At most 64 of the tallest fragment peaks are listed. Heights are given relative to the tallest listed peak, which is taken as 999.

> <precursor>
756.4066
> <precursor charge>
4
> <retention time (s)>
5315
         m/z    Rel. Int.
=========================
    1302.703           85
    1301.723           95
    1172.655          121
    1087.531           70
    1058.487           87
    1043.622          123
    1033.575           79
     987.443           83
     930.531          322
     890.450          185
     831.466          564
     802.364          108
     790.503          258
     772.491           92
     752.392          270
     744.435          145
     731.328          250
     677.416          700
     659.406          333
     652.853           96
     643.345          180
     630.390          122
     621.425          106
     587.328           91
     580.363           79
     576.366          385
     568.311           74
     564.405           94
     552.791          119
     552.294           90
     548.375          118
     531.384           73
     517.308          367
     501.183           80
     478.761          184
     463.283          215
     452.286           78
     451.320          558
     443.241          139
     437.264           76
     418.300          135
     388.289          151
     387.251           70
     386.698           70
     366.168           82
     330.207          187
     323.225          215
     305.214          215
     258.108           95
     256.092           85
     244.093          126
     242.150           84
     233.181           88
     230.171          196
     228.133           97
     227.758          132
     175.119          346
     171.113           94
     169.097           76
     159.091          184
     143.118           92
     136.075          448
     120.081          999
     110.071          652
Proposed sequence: (tmtpro)-GTITIQDTGIGMTQEELVSNLGTIAR (high, 99%)
Modifications: a TMTpro tag on the N-terminus
Explained intensity: 38%
Cleavages seen: 14 of 25
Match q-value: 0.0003
Source protein: Heat shock protein 75 kDa, mitochondrial (TRAP1, Q12931)
Residues the ladder does not order: G1-T2, Q6-D7, T8-Q14, G22-A25
Peak identities: {"y1": 175.119, "int(GIG)": 228.133, "cleaved tag": 305.214, "b2": 463.283, "y5": 517.308, "a3": 548.375, "b3": 576.366, "y6": 630.390, "b4-H2O": 659.406, "b4": 677.416, "y7": 744.435, "b5-H2O": 772.491, "b5": 790.503, "y8": 831.466, "y9": 930.531, "b7": 1033.575, "y10": 1043.622, "y11": 1172.655, "y12": 1301.723}

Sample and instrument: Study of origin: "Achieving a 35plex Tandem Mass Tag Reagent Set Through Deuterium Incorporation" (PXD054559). Organism(s): Homo sapiens. The digestion used trypsin. Fragmentation was done with HCD.